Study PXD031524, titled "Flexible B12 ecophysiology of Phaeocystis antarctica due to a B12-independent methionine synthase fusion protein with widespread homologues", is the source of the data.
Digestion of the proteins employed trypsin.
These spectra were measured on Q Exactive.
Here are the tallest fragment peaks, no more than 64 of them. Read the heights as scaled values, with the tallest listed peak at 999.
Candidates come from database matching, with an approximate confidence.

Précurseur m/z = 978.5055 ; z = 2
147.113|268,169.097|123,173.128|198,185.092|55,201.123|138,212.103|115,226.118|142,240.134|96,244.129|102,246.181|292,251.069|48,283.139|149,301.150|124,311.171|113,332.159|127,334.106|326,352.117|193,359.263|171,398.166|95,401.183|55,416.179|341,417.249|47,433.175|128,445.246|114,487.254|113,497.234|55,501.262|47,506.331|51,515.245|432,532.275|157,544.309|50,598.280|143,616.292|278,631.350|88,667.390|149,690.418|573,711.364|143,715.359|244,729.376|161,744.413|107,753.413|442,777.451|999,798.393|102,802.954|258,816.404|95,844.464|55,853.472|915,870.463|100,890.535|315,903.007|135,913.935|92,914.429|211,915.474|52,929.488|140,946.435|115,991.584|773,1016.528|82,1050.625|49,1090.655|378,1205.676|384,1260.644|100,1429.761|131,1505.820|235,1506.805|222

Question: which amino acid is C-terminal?
Lysine, K.

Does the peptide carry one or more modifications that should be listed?
Yes: trioxidation on C1.

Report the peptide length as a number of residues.
Its length is 18 residues.

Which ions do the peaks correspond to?
147.113 y1 | 246.181 y2 | 359.263 y3 | 506.331 y4 | 690.418 y6 | 777.451 y7 | 890.535 y8 | 991.584 y9 | 1090.655 y10 | 1205.676 y11 | 667.390 y12^2 | 1505.820 y14 | 753.413 y14^2 | 802.954 y15^2 | 853.472 y16^2 | 903.007 y17^2 | 251.069 b2 | 352.117 b3 | 744.413 y14-H2O^2 | 844.464 y16-H2O^2 | 334.106 b3-H2O | 433.175 b4-H2O | 173.128 int VT-CO | 185.092 int SP | 201.123 int VT | 244.129 int DK | 301.150 int GDK | 332.159 int PSF | 416.179 int GDKD | 445.246 int PSFL | 544.309 int PSFLV

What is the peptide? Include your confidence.
#1 C(+47.98)VTVGDKDVTISPSFLVK (highly likely, 90%)

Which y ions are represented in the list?
y1, y2, y3, y4, y6, y7, y8, y9, y10, y11, y12, y14, y15, y16 and y17.

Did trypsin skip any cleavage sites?
The peptide has 1, after K7.

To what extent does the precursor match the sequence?
Theoretical m/z 978.5033; mass error +2.2 ppm.

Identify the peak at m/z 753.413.
Peak m/z 753.413 -> y14^2: the last 14 residues (GDKDVTISPSFLVK), charge 2+.